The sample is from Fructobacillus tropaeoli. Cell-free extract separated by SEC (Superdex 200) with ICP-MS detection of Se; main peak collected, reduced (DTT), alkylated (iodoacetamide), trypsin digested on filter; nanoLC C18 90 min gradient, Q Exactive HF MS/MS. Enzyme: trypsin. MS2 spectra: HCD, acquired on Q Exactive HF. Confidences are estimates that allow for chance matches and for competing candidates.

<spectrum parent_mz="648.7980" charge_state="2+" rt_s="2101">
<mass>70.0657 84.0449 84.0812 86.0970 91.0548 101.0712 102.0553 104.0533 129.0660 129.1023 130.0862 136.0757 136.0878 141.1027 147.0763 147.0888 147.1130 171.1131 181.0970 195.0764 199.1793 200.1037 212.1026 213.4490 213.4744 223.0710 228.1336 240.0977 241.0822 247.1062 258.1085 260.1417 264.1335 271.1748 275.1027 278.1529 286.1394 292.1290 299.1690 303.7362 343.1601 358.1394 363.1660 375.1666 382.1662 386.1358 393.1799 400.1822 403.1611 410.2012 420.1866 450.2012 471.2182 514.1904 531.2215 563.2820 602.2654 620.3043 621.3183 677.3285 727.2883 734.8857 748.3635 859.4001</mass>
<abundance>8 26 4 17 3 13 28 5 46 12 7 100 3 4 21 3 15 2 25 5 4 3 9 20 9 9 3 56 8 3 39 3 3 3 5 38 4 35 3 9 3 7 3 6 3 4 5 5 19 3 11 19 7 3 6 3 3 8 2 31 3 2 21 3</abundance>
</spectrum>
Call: EQYQAGGLGDMK
Match probability: 0.99
Mass error: -0.1 ppm; Intensity explained: 77%; Bonds covered: 9 of 11; Observed mass: 1295.581 Da; Order not fixed by the main ion series: E1-Q2, Y3-Q4
Peak labels:
- immonium E-H2O, 84.0449
- immonium K-NH3, 84.0812
- immonium L/I, 86.0970
- immonium Q, 101.0712
- a1, 102.0553
- immonium M, 104.0533
- int(AG), 129.0660
- y1-H2O, 129.1023
- y1-NH3, 130.0862
- immonium Y, 136.0757
- y1, 147.1130
- int(GL), 171.1131
- int(QA), 200.1037
- int(GGL), 228.1336
- b2-H2O, 240.0977
- b2-NH3, 241.0822
- b2, 258.1085
- y2-H2O, 260.1417
- int(QY-CO), 264.1335
- y2, 278.1529
- int(LGD), 286.1394
- int(QY), 292.1290
- int(AGGL), 299.1690
- int(GLGD), 343.1601
- int(YQA), 363.1660
- y3-H2O, 375.1666
- y3, 393.1799
- b3-H2O, 403.1611
- int(QYQ), 420.1866
- y4, 450.2012
- b4-H2O, 531.2215
- y5, 563.2820
- y6, 620.3043
- y7, 677.3285
- y8, 748.3635
- y9-NH3, 859.4001